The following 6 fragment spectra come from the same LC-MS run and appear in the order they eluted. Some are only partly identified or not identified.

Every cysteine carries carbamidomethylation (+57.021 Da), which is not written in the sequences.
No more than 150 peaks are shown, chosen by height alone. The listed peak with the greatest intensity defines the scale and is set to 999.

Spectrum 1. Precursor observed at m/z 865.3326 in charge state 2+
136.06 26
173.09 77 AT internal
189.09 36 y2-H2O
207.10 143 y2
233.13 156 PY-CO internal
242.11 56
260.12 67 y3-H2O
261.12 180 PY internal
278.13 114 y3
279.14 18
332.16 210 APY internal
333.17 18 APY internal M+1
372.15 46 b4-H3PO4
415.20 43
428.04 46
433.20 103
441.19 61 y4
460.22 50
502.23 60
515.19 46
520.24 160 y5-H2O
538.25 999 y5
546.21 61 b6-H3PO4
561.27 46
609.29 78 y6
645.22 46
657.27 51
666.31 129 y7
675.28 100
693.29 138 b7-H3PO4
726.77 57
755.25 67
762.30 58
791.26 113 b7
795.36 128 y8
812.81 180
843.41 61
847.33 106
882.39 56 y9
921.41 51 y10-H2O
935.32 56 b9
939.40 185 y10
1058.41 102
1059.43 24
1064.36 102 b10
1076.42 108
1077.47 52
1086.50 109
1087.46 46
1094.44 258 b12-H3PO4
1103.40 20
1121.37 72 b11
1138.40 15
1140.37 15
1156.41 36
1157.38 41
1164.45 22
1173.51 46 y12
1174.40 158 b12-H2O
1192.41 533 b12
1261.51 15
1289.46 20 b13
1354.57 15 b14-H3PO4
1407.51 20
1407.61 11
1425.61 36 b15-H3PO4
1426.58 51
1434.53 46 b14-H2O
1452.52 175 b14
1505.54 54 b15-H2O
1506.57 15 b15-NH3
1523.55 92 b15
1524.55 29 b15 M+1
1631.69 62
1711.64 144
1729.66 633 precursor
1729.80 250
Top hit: TNSS(+79.97)SSFGSEGAPYATS
Reliability: very low
Lower-ranked matches: TNSSS(+79.97)SFGSEGAPYATS (very low); TNS(+79.97)SSSFGSEGAPYATS (very low); T(+79.97)NSSSSFGSEGAPYATS (very low)

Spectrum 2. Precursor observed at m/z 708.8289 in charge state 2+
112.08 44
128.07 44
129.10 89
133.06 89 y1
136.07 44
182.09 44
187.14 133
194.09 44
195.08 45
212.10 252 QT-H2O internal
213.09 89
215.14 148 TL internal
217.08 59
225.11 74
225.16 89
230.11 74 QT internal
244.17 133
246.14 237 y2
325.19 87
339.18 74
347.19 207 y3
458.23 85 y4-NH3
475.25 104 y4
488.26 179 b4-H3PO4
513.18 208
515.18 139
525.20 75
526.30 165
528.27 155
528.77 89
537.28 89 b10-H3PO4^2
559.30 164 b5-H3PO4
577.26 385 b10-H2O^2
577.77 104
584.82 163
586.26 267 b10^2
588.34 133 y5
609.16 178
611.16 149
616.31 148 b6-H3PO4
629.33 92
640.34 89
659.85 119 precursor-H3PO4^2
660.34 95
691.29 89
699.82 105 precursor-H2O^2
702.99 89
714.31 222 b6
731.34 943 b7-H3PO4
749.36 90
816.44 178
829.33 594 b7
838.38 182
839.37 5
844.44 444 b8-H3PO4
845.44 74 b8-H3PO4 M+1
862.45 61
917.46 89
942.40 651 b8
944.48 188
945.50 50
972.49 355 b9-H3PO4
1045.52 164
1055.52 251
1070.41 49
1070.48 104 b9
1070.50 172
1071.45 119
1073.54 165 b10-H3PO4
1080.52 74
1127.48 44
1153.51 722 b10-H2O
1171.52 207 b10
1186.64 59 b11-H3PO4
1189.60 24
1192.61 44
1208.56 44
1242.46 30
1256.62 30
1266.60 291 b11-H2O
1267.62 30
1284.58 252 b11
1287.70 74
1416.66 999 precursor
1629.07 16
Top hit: RVYS(+79.97)AGDIQTLN
Reliability: high
Chemical formula: C57H94N17O23P; Peptide ends: one end was not made by the enzyme; Order not shown by the fragments: R1-G6

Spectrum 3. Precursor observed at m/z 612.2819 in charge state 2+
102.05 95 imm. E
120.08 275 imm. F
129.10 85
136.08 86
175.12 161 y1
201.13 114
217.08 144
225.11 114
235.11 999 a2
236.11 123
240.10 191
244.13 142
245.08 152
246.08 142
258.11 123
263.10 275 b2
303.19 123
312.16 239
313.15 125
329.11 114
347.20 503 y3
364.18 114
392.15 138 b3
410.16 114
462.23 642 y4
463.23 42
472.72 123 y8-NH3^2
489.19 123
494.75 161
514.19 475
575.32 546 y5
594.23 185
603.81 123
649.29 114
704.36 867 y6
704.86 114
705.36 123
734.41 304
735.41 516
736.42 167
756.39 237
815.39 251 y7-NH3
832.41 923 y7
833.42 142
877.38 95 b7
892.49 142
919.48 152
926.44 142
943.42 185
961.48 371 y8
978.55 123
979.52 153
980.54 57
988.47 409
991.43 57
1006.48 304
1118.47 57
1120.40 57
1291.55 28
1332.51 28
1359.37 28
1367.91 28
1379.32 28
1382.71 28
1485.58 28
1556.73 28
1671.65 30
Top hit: DFEQELDTAR
Reliability: high
Chemical formula: C51H78N14O21; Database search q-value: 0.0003; Peptide ends: one end was not made by the enzyme; Order not shown by the fragments: D1-F2, T8-A9

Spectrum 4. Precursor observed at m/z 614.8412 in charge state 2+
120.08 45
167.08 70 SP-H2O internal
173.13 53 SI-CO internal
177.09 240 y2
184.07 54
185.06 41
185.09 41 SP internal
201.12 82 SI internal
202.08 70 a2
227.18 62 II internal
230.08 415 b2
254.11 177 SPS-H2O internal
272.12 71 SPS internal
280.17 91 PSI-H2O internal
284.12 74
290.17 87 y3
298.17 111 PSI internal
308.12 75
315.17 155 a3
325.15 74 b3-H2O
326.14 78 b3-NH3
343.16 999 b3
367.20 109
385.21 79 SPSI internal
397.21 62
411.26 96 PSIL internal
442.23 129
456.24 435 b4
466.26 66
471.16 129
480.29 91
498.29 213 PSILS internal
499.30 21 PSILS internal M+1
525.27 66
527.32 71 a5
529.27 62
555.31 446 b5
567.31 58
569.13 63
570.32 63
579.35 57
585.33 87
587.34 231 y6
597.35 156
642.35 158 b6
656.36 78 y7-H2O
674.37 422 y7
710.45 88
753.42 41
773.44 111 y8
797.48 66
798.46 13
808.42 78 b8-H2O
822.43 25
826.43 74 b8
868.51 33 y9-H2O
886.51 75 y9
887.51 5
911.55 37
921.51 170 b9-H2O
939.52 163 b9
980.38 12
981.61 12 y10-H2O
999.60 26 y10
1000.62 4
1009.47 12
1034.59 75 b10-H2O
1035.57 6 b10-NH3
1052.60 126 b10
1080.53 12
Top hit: NDIIVSPSILSA
Reliability: high
Chemical formula: C54H93N13O19; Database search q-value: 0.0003; Peptide ends: one end was not made by the enzyme; Order not shown by the fragments: N1-D2, P7-S8, S11-A12

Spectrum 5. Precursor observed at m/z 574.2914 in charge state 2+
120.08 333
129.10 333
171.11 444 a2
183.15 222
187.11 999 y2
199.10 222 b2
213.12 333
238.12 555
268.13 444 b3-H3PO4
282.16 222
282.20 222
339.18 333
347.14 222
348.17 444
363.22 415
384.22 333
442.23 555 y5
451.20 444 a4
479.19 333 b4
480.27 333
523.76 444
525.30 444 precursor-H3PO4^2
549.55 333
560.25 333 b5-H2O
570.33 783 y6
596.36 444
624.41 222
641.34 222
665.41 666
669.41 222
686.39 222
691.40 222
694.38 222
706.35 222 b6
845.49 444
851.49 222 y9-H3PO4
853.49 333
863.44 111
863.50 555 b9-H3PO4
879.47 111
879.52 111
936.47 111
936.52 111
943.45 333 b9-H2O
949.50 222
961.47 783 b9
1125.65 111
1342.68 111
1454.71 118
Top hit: TPS(+79.97)LVKPSAPA
Reliability: fairly high
Lower-ranked matches: T(+79.97)PSLVKPSAPA (very low)
Chemical formula: C48H83N12O18P; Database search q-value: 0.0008; Peptide ends: one end was not made by the enzyme; Order not shown by the fragments: T1-P2, S3-L4, P7-A9, P10-A11

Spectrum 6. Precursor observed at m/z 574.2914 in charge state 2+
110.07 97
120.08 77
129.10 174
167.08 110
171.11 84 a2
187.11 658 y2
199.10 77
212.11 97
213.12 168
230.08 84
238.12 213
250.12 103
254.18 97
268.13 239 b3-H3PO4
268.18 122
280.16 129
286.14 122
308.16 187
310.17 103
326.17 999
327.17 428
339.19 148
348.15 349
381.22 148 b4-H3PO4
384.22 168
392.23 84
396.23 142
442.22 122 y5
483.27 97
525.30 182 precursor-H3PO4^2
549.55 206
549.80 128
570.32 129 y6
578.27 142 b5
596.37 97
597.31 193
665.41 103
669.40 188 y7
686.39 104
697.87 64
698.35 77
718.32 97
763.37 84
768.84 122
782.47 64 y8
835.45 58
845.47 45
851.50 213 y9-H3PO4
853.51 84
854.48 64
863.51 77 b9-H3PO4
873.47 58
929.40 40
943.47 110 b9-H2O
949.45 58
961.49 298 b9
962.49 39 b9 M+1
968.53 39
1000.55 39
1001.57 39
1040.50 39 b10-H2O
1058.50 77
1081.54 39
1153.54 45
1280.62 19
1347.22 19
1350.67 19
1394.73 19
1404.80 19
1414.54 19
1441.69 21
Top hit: TPS(+79.97)LVKPSAPA
Reliability: fairly high
Lower-ranked matches: T(+79.97)PSLVKPSAPA (very low)
Chemical formula: C48H83N12O18P; Peptide ends: one end was not made by the enzyme; Order not shown by the fragments: T1-S3, P7-A9, P10-A11

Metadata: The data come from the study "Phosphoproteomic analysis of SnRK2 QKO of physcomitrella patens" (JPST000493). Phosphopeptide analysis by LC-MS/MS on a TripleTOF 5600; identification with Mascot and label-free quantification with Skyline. Sample details: organism: Physcomitrella patens. Peptides were generated by digestion with trypsin. Instrument for these spectra: TripleTOF 5600.